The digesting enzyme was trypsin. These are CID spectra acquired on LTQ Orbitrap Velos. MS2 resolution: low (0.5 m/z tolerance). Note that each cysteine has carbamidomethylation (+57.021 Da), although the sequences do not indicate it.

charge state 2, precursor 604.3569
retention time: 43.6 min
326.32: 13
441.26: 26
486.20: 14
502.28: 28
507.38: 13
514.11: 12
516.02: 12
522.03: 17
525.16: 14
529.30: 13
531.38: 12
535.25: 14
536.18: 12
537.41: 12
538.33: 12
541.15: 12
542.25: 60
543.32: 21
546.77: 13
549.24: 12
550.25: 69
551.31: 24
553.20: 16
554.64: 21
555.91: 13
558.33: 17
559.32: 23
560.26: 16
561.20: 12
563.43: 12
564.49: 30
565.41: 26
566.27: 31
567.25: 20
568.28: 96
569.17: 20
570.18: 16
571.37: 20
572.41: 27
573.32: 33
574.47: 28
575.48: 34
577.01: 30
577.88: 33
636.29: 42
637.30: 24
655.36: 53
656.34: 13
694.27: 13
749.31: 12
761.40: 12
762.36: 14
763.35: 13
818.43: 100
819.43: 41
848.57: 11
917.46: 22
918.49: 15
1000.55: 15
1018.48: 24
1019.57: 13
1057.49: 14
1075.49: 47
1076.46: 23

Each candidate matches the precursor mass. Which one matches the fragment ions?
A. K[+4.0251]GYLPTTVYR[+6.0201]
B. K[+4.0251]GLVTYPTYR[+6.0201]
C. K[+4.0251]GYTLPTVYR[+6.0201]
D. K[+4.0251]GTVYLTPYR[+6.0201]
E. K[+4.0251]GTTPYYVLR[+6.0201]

K[+4.0251]GTVYLTPYR[+6.0201], listed as D. Matched b and y fragment ions: 5 for A, 6 for B, 5 for C, 10 for D and 7 for E.

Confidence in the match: 0.99
Peaks accounted for: 818.43 y6+ | 542.25 y4+ | 655.36 y5+ | 1075.49 y9+ | 819.43 y6+ M+1 | 441.26 y3+ | 1018.48 y8+ | 1076.46 y9+ M+1 | 917.46 y7+ | 543.32 y4+ M+1 | 553.20 b5+ | 1000.55 y8-H2O+ | 918.49 y7+ M+1 | 535.25 b5-H2O+ | 1057.49 y9-H2O+ | 656.34 y5+ M+1 | 1019.57 y8+ M+1 | 749.31 b7-H2O+